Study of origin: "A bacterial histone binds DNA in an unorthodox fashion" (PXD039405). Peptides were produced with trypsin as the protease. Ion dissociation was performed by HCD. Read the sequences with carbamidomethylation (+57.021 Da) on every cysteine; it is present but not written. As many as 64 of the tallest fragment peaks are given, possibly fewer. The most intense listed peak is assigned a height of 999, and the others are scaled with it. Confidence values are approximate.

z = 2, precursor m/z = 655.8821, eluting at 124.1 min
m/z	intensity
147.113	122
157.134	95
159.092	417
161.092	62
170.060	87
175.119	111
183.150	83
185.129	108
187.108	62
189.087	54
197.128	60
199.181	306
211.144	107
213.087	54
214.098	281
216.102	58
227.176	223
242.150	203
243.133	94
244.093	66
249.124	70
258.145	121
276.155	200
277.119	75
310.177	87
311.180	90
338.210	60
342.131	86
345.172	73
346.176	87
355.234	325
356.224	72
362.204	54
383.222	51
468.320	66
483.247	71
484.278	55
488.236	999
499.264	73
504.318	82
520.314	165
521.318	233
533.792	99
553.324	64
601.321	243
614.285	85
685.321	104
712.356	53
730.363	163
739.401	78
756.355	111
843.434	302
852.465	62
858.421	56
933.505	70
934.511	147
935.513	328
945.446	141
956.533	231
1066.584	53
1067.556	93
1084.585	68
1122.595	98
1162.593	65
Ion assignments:
ion	m/z
y1	147.113
y2	276.155
y4	488.236
y5	601.321
y6	730.363
y8	956.533
y9	1084.585
b2	227.176
b3	355.234
b4	468.320
y2-H2O	258.145
y6-H2O	712.356
y9-H2O	1066.584
y9-NH3	1067.556
y9-H2O++	533.792
b3-NH3	338.210
a2	199.181
internal IP-CO	183.150
internal IP	211.144
internal PD	213.087
internal LQ	242.150
internal LE	243.133
internal PDE	342.131
internal QLLE	484.278
Top hit: ILQLLEIPDEK, probability 0.99
Chemical formula: C60H103N13O19
Theoretical neutral mass: 1309.7493 Da
Precursor mass error: +0.3 ppm
Explained intensity: 48%
Backbone bonds with an ion: 8 of 10
Source protein: Malate dehydrogenase (mdh, P61973)
Location: 37-47
Neutral mass: 1309.750 Da
Residues whose order the peaks leave open: P8-D9